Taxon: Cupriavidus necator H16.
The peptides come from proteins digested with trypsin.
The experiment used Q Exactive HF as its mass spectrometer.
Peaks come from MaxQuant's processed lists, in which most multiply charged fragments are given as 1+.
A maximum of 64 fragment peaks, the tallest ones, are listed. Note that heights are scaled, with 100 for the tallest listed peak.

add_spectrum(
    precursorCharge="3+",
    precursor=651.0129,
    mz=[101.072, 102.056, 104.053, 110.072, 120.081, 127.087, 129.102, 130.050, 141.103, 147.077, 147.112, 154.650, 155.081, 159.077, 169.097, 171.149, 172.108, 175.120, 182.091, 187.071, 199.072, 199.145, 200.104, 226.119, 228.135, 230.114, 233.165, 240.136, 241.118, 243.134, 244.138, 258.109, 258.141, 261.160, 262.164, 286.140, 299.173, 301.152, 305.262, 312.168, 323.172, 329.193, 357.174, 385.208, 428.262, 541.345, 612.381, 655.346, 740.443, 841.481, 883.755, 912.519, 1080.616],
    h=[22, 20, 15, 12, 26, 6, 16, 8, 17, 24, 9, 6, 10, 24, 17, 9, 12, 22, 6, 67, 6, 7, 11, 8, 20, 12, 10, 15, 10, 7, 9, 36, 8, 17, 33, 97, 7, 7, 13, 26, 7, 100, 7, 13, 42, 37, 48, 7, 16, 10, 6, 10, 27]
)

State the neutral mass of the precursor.
It comes to 1950.017 Da, via (m/z − 1.00728) × 3.

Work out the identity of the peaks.
y1 +R 175.120, y3 +PG 329.193, y4 +V 428.262, y5 +L 541.345, y6 +A 612.381, y7 +Q 740.443, y8 +T 841.481, y9 +A 912.519, y11 +PA 1080.616, b2 +DA 187.071, b3 +V 286.140, b4 +V 385.208, b7 +QAA 655.346, y3-NH3 312.168, a2 159.077, int(PG-CO) 127.087, int(PA-CO) 141.103, int(PG) 155.081, int(PA) 169.097, int(VV-CO) 171.149, int(QA-CO) 172.108, int(VV) 199.145, int(QA) 200.104, int(VQ) 228.135, int(TQ) 230.114, int(PAA) 240.136, int(VQA) 299.173, int(ATQ) 301.152, imm(Q) 101.072, imm(E) 102.056

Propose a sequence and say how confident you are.
DAVVQAASEPAATQALVPGR
Est. probability: 0.99
Alternative assignments: -

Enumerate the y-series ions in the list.
y1, y3, y4, y5, y6, y7, y8, y9 and y11.

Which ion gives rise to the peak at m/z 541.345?
m/z: 541.345 | Ion: y5 | Description: the last 5 residues (LVPGR), charge 1+

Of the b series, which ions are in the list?
b2, b3, b4 and b7.